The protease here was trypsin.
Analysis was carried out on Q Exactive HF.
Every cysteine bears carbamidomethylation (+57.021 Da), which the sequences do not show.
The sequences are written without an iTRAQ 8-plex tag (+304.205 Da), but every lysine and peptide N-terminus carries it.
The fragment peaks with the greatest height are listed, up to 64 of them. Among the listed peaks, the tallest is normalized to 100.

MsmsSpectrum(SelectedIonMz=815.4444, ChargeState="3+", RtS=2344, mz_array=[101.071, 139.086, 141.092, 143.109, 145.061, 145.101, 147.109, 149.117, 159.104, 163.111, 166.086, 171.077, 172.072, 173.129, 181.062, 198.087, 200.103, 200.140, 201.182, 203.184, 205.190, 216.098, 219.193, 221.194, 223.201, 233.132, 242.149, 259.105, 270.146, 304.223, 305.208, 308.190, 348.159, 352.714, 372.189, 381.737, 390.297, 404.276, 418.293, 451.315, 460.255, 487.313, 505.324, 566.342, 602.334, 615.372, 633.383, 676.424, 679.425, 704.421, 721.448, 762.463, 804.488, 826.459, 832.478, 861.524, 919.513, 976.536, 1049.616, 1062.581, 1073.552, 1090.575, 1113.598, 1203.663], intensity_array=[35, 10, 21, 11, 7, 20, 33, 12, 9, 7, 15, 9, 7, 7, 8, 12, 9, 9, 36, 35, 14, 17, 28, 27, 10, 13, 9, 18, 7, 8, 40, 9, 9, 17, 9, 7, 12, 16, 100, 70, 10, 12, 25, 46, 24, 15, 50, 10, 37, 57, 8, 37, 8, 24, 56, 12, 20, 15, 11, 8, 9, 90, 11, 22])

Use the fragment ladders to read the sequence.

With m/z 815.4444 and charge 3+, the precursor has a neutral mass of 2443.311 Da.

y-ion ladder, read starting at the C-terminus, from H2O plus a proton (19.018):
y1 451.315: +432.297 = K(+304.21)
y2 566.342: +115.027 = D
y3 679.425: +113.083 = L/I
y4 826.459: +147.034 = M(+15.99)
y? 1113.598: +287.139 = maybe M + R, or T + W; order not shown
Last y -> MH+ (whole peptide): 1330.72 = a gap (residues unknown)

From a start of one proton (1.007), the b ions read from the N-terminal end:
b1 418.293: +417.286 = L/I with the terminal +304.21
b2 505.324: +87.031 = S
b3 633.383: +128.059 = Q
b4 704.421: +71.038 = A
b5 832.478: +128.057 = Q
b6 919.513: +87.035 = S
b7 976.536: +57.023 = G
b8 1090.575: +114.039 = N
b9 1203.663: +113.088 = L/I

From b 1203.663, y 1113.598 and the neutral mass: 128.06 = Q

Partial sequence: LSQAQSGNLQ{287.139}M[+15.9949]LDK. Read L as L or I.

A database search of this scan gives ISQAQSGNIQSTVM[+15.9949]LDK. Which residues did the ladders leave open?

287.139 = STV (calculated 287.148)
Total: 2443.320 Da calculated, 2443.311 Da from the precursor.

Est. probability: 0.99
Interpreted peaks:
  101.071 Imm-Q
  145.061 SG internal
  172.072 GN internal
  198.087 SQ-H2O internal
  200.103 QA internal
  216.098 SQ internal
  242.149 IQ internal
  305.208 cleaved tag
  348.159 TVM[+15.9949] internal
  390.297 a1+
  418.293 b1+
  451.315 y1+
  487.313 b2-H2O+
  505.324 b2+
  566.342 y2+
  615.372 b3-H2O+
  633.383 b3+
  676.424 a4+
  679.425 y3+
  704.421 b4+
  762.463 y4-CH4SO+
  804.488 a5+
  826.459 y4+
  832.478 b5+
  861.524 y5-CH4SO+
  919.513 b6+
  976.536 b7+
  1062.581 a8+
  1073.552 b8-NH3+
  1090.575 b8+
  1113.598 y7+
  1203.663 b9+